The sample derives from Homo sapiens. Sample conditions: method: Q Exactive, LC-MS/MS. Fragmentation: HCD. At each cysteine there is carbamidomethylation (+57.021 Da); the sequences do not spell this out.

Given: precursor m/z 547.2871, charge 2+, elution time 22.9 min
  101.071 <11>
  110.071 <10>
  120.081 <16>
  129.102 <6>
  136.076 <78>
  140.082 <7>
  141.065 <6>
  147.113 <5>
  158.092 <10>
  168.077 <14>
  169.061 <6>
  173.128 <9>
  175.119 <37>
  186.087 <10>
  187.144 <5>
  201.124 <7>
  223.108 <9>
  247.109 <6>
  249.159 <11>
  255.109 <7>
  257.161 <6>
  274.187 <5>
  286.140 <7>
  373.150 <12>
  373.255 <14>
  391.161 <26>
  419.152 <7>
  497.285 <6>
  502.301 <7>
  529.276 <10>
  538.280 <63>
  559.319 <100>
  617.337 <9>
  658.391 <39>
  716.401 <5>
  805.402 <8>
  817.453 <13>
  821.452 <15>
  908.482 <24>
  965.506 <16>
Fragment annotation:
ion	m/z
y1 +R	175.12
y2 +V	274.19
y3 +V	373.26
y4 +E	502.30
y5 +G	559.32
y6 +V	658.39
y7 +Y	821.45
y8 +S	908.48
y9 +G	965.51
b2 +QG	186.09
y2-NH3	257.16
b2-H2O	168.08
b2-NH3	169.06
b3-H2O	255.11
b4-NH3	419.15
a1	101.07
a2	158.09
prec-H2O²⁺	538.28
int(VGE)	286.14
imm. Y	136.08
ID: QGSYVGEVVR (prob. 0.99)
PTMs: none | Matched intensity: 72% | Backbone bonds with an ion: 9 of 9 | Source protein: 26S proteasome regulatory subunit 8 (PSMC5, P62195) | Location: 69-78